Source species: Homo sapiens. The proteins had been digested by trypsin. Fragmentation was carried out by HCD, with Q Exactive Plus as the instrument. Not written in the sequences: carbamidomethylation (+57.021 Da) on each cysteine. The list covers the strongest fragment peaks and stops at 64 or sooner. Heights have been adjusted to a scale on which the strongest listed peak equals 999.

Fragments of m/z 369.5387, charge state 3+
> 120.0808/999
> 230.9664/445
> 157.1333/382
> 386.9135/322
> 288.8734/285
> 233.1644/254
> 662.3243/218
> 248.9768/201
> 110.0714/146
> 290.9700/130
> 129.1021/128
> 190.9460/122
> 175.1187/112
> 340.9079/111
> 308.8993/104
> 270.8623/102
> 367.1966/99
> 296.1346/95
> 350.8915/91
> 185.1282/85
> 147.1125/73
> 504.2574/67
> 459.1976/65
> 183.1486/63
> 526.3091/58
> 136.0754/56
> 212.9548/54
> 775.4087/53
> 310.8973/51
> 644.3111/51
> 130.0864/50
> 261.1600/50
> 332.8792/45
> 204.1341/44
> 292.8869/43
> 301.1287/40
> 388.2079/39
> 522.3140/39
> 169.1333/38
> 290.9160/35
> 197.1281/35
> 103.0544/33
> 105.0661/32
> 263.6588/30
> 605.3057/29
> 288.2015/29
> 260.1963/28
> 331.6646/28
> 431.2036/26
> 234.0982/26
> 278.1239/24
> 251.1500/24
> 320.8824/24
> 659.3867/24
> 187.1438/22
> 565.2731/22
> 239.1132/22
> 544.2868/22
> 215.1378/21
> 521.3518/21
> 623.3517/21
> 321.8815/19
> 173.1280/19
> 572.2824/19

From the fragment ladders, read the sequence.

The precursor ion (m/z 369.5387, charge 3+) has a neutral mass of 1105.594 Da.

With water plus a proton (19.018) as the starting point, the y ladder from the C-terminus reads:
y1 147.1125: +128.0947 = K
y2 204.1341: +57.0216 = G
y3 367.1966: +163.0625 = Y
y4 504.2574: +137.0608 = H
y5 605.3057: +101.0483 = T
y6 662.3243: +57.0186 = G
y7 775.4087: +113.0844 = L/I
Remainder from the last y ion to MH+: 331.19 = residues not identified by this step

What the steps support is [331.19]LGTHYGK; they leave the rest open. Any L could be I.

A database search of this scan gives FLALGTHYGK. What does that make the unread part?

331.19: FLA, 331.190 by calculation
The whole peptide comes to 1105.592 Da, against 1105.594 measured.

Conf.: secure
Explained peaks:
y1	147.1125
y2	204.1341
y3	367.1966
y4	504.2574
y5	605.3057
y6	662.3243
y6++	331.6646
y7	775.4087
y7++	388.2079
b2	261.1600
y1-H2O	129.1021
y1-NH3	130.0864
y6-H2O	644.3111
a2	233.1644
int. GTH-H2O	278.1239
int. GTH	296.1346
int. GTHY	459.1976
imm. H	110.0714
imm. F	120.0808
imm. Y	136.0754